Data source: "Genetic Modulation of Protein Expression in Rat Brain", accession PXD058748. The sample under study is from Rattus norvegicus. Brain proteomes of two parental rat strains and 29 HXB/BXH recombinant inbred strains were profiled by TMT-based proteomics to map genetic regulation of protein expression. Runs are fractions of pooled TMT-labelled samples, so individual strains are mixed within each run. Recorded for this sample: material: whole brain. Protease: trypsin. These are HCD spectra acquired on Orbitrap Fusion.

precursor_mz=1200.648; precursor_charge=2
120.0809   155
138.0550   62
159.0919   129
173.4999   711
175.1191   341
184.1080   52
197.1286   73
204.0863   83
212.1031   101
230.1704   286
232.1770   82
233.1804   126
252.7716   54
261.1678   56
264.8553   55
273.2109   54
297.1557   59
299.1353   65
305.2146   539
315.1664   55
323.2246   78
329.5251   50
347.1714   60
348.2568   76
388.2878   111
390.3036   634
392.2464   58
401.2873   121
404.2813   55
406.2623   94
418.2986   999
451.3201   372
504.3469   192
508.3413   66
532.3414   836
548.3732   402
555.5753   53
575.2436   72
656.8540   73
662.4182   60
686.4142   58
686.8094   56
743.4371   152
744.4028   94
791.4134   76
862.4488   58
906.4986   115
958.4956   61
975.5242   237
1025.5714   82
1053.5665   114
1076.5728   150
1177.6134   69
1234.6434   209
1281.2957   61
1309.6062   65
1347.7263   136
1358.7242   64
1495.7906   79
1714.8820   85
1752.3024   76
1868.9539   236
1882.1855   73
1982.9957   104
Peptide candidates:
  [TMTpro]-LNPGGYFIGTTPNSFELIR | 99%
Modifications: a TMTpro tag on the N-terminus; Monoisotopic mass: 2399.2810 Da; Share of listed intensity explained: 59%; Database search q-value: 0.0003; Residues the ladder does not order: P3-G4, P12-E16
Matched peaks:
* 418.2986 = b1
* 532.3414 = b2
* 390.3036 = a1
* 305.2146 = tag ion
* 175.1191 = y1
* 975.5242 = y8
* 1868.9539 = y17
* 1234.6434 = y11
* 504.3469 = a2
* 120.0809 = immonium F
* 743.4371 = b5
* 1076.5728 = y9
* 1347.7263 = y12
* 401.2873 = y3
* 906.4986 = b6
* 1053.5665 = b7
* 1982.9957 = y18
* 212.1031 = int NP
* 1714.8820 = y15
* 1025.5714 = a7
* 575.2436 = int PNSFE
* 1177.6134 = y10
* 299.1353 = int PNS
* 958.4956 = y8-NH3
* 686.4142 = b4
* 184.1080 = int NP-CO